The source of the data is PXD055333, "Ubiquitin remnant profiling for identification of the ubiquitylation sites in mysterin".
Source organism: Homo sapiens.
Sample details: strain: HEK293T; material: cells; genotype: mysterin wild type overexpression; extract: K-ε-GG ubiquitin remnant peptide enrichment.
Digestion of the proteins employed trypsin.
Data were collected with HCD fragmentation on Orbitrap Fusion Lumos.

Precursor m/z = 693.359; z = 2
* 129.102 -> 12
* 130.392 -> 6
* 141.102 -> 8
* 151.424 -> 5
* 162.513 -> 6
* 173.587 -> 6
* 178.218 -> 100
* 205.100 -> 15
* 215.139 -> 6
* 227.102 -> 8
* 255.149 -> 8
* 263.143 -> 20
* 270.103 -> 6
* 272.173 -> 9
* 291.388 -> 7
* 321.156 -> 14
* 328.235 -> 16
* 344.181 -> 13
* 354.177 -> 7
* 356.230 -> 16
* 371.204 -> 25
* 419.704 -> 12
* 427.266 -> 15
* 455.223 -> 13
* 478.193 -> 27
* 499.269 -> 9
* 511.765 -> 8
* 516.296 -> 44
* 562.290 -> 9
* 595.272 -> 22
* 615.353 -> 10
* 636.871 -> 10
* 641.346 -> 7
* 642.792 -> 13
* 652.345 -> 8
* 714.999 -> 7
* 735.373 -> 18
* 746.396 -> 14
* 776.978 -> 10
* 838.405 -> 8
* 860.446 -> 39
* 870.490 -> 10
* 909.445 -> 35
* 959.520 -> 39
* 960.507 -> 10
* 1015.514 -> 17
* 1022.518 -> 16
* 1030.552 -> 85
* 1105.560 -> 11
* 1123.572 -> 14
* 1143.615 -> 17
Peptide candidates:
* K[+114.0429]QPPSDAALTML	confident, 99%
PTMs: a diglycine remnant of ubiquitin on K1
Chemical formula: C59H100N16O20S
Calculated monoisotopic mass: 1384.7021 Da
Intensity explained: 23%
Backbone bonds with an ion: 6 of 11
Termini: one end was not made by the enzyme
Residues the ladder does not order: K1-Q2, P3-S5, D6-A7, M11-L12
Peak identities:
y2 263.143
b2-NH3 354.177
b2 371.204
b7²⁺ 419.704
b8²⁺ 455.223
b9²⁺ 511.765
b10²⁺ 562.290
b5 652.345
b7 838.405
b8 909.445
y10 1015.514
b9 1022.518
b10-H2O 1105.560
b10 1123.572